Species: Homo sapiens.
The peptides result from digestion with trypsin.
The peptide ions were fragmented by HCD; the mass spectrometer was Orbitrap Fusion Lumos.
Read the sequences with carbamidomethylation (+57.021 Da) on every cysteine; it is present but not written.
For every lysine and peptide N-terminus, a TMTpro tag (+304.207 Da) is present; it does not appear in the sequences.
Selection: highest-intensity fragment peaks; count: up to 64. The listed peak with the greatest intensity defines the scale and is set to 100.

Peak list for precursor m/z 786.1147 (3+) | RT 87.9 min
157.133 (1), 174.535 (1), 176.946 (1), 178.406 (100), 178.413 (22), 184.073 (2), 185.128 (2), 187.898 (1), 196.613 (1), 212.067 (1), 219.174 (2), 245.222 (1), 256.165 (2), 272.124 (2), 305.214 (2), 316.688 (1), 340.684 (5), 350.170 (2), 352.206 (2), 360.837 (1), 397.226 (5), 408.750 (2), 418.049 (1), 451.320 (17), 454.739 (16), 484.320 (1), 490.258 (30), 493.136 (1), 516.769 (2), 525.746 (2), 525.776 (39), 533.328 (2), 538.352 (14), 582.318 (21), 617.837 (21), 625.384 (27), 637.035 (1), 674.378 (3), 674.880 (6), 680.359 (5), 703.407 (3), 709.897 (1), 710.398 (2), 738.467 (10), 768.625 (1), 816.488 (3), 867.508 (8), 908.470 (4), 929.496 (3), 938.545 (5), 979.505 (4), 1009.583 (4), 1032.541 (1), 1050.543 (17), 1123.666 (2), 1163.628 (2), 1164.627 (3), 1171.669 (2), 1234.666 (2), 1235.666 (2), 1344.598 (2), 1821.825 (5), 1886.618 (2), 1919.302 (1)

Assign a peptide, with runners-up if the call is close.
1. EVM[+15.9949]LDAALALAAEISSK (99%)

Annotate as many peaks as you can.
451.320,y1
538.352,y2
625.384,y3
738.467,y4
867.508,y5
938.545,y6
1009.583,y7
533.328,b2
680.359,b3
908.470,b5
979.505,b6
1050.543,b7
1163.628,b8
1234.666,b9
1032.541,b7-H2O
256.165,int. AAL
272.124,int. AAE
305.214,whole tag
1164.627,b8 M+1
1235.666,b9 M+1

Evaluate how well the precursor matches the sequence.
The error is +0.3 ppm relative to the theoretical m/z of 786.1145.

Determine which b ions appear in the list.
b2, b3, b5, b6, b7, b8 and b9.